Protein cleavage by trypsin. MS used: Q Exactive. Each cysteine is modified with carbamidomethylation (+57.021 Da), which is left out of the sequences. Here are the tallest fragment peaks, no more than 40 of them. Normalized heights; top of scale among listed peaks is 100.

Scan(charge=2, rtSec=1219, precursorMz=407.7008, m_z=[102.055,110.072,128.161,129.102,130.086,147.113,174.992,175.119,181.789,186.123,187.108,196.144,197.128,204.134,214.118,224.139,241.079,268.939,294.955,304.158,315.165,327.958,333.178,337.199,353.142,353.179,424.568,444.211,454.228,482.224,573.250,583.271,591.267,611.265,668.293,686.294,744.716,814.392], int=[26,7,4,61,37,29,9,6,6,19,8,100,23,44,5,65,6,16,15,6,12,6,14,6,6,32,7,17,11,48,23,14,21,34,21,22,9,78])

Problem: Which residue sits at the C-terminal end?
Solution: The residue is lysine (K).

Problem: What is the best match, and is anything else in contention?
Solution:
1. [-17.0265]-QLQEEGK (98%)

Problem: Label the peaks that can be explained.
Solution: {"102.055": "imm E", "129.102": "y1-H2O", "130.086": "y1-NH3", "147.113": "y1", "186.123": "y2-H2O", "187.108": "y2-NH3", "197.128": "a2", "204.134": "y2", "315.165": "y3-H2O", "333.178": "y3", "353.179": "b3", "444.211": "y4-H2O", "454.228": "a4", "482.224": "b4", "573.250": "y5-NH3", "583.271": "a5", "611.265": "b5", "668.293": "b6", "814.392": "precursor"}

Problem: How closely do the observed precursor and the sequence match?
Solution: By calculation the m/z is 407.7007, which means an error of +0.2 ppm.